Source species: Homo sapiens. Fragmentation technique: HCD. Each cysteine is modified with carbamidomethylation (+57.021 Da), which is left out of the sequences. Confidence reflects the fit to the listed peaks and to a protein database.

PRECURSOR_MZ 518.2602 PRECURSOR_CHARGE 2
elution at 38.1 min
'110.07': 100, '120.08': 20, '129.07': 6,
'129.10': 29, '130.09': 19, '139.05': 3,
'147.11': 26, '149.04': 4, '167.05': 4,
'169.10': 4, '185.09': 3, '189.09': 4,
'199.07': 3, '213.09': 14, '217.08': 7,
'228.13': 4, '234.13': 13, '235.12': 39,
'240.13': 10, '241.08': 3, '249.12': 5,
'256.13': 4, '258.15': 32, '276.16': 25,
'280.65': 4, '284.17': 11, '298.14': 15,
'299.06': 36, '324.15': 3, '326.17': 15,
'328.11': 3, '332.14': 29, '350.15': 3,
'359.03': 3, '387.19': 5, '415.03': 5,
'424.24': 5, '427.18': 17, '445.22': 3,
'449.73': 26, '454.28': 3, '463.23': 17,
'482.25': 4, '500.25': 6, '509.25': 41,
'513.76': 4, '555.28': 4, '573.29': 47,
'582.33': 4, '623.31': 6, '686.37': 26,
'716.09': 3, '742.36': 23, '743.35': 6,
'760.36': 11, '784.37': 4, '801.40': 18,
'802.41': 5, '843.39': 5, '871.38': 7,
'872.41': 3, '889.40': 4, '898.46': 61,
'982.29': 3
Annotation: 147.11 [y1 +K] | 276.16 [y2 +E] | 573.29 [y5 +PAE] | 686.37 [y6 +L] | 801.40 [y7 +D] | 898.46 [y8 +P] | 449.73 [y8 2+] | 235.12 [b2 +HP] | 350.15 [b3 +D] | 463.23 [b4 +L] | 280.65 [b5 2+ +P] | 760.36 [b7 +AE] | 889.40 [b8 +E] | 129.10 [y1-H2O] | 130.09 [y1-NH3] | 258.15 [y2-H2O] | 387.19 [y3-H2O] | 555.28 [y5-H2O] | 784.37 [y7-NH3] | 332.14 [b3-H2O] | 445.22 [b4-H2O] | 742.36 [b7-H2O] | 509.25 [precursor-H2O 2+] | 169.10 [PA internal] | 185.09 [PD-CO internal] | 213.09 [PD internal] | 298.14 [PAE internal] | 326.17 [PDL internal] | 427.18 [PAEE internal] | 623.31 [PDLPAE internal] | 110.07 [H immonium]
Proposed sequence: HPDLPAEEK
ID confidence: firm
Not ruled out: none
Theoretical neutral mass: 1034.5033 Da | Share of listed intensity explained: 76% | Observed mass: 1034.506 Da